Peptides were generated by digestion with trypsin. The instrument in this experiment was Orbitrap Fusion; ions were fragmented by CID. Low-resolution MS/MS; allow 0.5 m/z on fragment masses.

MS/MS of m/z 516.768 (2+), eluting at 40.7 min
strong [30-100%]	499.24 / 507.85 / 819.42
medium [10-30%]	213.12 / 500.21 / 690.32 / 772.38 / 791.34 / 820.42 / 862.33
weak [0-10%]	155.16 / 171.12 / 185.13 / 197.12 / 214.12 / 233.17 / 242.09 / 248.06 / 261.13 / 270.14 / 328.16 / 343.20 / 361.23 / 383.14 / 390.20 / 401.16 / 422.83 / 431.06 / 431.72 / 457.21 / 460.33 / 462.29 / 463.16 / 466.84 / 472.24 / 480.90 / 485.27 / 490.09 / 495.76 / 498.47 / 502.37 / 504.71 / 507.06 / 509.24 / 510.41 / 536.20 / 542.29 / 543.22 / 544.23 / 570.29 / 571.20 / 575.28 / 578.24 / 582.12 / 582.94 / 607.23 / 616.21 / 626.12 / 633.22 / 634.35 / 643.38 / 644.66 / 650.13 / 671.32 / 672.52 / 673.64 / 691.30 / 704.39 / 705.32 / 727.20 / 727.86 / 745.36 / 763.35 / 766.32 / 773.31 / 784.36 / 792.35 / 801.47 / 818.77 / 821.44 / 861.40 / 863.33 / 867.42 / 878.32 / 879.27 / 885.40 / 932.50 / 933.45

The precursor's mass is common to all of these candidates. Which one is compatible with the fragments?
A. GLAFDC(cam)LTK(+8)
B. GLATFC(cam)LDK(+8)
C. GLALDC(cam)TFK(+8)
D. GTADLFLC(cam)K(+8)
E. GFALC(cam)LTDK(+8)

Choice B (GLATFC(cam)LDK(+8)).

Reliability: near certain, 99%
What each peak is:
171.12 → b2
242.09 → b3
270.14 → y2
343.20 → b4
431.72 → y7(2+)
462.29 → a5
472.24 → b5-18
507.85 → p-18(2+)
543.22 → y4
544.23 → y4 isotope
690.32 → y5
691.30 → y5 isotope
763.35 → b7
791.34 → y6
792.35 → y6 isotope
862.33 → y7
863.33 → y7 isotope
878.32 → b8
879.27 → b8 isotope